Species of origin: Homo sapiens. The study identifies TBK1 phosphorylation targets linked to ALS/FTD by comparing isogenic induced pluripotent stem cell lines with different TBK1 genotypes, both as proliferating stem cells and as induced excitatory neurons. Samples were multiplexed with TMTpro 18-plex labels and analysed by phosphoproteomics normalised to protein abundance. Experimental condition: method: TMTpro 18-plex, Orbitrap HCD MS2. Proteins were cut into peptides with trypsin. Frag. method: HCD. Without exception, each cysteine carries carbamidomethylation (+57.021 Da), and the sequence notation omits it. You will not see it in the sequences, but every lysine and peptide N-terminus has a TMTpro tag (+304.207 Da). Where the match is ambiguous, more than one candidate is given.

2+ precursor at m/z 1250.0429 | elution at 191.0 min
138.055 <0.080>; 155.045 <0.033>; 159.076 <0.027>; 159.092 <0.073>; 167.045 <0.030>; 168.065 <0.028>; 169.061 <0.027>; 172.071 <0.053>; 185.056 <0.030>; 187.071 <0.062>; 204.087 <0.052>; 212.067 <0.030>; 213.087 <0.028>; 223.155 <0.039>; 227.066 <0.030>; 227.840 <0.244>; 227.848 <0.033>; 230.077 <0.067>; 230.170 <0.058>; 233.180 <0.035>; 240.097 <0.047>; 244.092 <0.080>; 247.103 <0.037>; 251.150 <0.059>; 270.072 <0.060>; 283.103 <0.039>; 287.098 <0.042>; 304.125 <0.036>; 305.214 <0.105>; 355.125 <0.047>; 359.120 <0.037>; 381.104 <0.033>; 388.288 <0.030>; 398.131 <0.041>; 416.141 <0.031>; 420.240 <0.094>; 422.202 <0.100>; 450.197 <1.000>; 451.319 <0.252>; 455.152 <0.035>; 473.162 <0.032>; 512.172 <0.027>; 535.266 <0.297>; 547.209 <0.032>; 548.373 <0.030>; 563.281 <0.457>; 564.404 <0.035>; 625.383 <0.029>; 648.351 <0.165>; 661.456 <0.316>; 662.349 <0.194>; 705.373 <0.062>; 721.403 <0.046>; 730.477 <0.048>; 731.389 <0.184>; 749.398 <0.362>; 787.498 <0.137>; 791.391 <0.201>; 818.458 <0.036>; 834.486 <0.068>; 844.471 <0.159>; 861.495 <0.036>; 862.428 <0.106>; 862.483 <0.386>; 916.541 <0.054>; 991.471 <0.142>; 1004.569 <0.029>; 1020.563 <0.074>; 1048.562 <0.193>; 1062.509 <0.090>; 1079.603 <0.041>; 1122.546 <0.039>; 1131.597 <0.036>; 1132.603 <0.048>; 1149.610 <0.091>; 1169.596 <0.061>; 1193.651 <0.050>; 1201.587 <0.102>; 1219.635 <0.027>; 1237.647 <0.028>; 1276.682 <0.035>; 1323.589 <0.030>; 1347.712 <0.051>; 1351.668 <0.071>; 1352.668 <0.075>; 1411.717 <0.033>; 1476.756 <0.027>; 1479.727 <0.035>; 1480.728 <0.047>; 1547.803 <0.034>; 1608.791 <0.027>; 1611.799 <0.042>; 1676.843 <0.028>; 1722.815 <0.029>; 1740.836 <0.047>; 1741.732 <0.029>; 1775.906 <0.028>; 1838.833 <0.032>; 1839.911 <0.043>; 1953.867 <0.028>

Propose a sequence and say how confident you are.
{"DN(deam)LTLWTSDQQDDDGGEGNN": 0.99}

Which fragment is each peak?
247.10 is y2+ | 304.13 is y3+ | 547.21 is y6+ | 420.24 is b1+ | 535.27 is b2+ | 648.35 is b3+ | 749.40 is b4+ | 862.48 is b5+ | 1048.56 is b6+ | 1149.61 is b7+ | 1351.67 is b9+ | 1479.73 is b10+ | 1722.82 is b12+ | 230.08 is y2-NH3+ | 287.10 is y3-NH3+ | 416.14 is y4-NH3+ | 473.16 is y5-NH3+ | 731.39 is b4-H2O+ | 844.47 is b5-H2O+ | 1131.60 is b7-H2O+ | 721.40 is a4+ | 834.49 is a5+ | 1020.56 is a6+ | 244.09 is internal-GGE | 359.12 is internal-QDD | 159.09 is imm W | 305.21 is whole tag | 1132.60 is b7-H2O+ iso1 | 1352.67 is b9+ iso1 | 1480.73 is b10+ iso1

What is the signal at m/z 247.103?
The ion y2+ accounts for m/z 247.103: the last 2 residues (NN), charge 1+.

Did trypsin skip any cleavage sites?
None present.